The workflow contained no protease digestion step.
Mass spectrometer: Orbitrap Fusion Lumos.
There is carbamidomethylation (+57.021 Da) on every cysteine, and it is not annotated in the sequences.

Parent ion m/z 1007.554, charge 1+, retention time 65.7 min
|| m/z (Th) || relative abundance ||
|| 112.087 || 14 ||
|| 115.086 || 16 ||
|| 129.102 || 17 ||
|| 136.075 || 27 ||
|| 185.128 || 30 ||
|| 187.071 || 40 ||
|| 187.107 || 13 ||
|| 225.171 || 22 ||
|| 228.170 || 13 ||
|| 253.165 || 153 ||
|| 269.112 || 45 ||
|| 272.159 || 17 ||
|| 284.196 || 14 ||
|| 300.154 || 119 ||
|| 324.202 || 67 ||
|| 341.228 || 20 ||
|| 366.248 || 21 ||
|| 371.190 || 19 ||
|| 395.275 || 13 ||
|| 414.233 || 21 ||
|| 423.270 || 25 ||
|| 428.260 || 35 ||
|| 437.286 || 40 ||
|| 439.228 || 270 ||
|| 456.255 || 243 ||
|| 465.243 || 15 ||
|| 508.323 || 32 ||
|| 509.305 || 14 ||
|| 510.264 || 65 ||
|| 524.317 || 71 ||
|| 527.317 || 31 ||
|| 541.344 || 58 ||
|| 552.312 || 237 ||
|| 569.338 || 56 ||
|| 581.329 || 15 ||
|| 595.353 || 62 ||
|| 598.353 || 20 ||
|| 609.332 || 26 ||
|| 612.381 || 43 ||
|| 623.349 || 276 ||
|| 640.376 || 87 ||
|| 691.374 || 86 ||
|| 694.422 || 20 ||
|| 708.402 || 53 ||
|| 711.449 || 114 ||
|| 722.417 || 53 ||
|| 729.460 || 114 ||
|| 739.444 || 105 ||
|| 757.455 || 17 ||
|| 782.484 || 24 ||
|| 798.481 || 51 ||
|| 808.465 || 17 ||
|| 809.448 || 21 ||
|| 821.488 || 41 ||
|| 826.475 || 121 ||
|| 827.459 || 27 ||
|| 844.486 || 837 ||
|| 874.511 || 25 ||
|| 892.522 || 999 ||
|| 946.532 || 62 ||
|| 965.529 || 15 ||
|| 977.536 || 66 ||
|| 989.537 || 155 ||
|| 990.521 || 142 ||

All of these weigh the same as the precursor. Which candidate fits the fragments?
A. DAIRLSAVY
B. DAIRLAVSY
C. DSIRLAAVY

B. b and y ions matched in the spectrum: 9 for A, 11 for B and 2 for C.

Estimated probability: 0.99
Explained peaks: immonium R-NH3 (112.087) | immonium Y (136.075) | AI internal (185.128) | b2 (187.071) | VS internal (187.107) | y2 (269.112) | a3 (272.159) | LAV internal (284.196) | b3 (300.154) | AIR internal (341.228) | a4 (428.260) | b4-NH3 (439.228) | b4 (456.255) | a5 (541.344) | b5 (569.338) | a6 (612.381) | b6-NH3 (623.349) | b6 (640.376) | y6-NH3 (691.374) | y6 (708.402) | a7 (711.449) | b7-NH3 (722.417) | b7 (739.444) | a8 (798.481) | b8-H2O (808.465) | b8-NH3 (809.448) | y7 (821.488) | b8 (826.475) | y8-H2O (874.511) | y8 (892.522) | p-H2O (989.537) | p-NH3 (990.521)